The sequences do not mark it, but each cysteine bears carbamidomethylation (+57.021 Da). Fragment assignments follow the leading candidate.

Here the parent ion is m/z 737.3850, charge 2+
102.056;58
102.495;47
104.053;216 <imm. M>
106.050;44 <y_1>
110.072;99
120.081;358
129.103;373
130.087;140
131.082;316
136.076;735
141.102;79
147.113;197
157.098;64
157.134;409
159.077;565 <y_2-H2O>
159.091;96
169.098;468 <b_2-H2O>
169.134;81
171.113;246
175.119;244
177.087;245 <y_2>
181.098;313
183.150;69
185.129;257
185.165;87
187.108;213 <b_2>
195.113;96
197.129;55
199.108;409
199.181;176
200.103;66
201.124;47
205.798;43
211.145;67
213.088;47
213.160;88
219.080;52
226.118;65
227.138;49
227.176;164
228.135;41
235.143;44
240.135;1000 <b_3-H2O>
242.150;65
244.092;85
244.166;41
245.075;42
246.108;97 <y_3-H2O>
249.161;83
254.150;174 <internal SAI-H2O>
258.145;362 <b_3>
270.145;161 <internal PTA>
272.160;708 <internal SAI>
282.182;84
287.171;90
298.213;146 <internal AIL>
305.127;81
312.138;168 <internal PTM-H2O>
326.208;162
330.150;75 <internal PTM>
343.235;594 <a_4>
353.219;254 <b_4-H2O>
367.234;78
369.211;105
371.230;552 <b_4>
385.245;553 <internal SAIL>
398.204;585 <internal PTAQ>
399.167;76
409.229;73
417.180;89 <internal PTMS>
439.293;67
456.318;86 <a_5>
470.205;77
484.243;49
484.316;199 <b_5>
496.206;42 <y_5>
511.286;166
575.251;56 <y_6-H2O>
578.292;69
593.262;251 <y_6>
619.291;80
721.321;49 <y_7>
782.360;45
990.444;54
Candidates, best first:
1) VSAILPTAQPTMSAS - 0.99
Modified residues: none
Chemical formula: C63H108N16O22S
Calculated mass: 1472.7545 Da
Cleavages seen: 9 of 14
Protein match: GDP-mannose transporter (SMACR_05370, A0A8S8ZNF1)
Species: Sordaria macrospora
Observed mass: 1472.755 Da

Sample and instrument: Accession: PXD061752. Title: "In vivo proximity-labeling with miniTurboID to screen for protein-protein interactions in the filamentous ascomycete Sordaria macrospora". The analysed material came from Sordaria macrospora. Sample conditions: material: mycelium, biotin affinity-enriched proteins; medium: Biomalt maize medium. Enzymatic digestion was performed using trypsin. Note that the instrument was Q Exactive HF. Where isotope peaks gave a fragment's charge, it was converted to its singly charged m/z.